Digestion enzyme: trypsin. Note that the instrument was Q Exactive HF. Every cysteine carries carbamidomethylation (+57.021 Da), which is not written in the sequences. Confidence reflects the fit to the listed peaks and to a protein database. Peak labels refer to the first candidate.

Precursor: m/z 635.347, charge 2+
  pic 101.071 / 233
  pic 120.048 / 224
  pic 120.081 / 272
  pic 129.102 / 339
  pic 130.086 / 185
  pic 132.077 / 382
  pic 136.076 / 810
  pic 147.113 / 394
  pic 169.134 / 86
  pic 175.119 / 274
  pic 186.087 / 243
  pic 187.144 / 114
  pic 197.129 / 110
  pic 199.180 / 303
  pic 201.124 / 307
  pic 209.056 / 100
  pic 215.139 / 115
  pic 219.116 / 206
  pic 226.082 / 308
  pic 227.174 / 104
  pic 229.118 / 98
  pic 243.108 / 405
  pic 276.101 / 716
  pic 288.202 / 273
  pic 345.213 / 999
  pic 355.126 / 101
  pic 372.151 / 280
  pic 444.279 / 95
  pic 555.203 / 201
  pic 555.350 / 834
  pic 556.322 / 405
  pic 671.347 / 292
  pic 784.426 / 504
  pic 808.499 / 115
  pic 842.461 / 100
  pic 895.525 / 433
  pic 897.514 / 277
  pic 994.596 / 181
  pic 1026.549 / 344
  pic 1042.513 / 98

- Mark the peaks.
  - 345.213: y3
- 555.350: y5
- 276.101: b3
- 895.525: y9
- 147.113: y1
- 129.102: y1-H2O
- 101.071: a2
- 130.086: y1-NH3
- 994.596: y10
- 808.499: y8

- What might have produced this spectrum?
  {"GAM[+15.9949]VSGPVPLPTK": "99%"}

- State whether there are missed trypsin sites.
  Count: 0.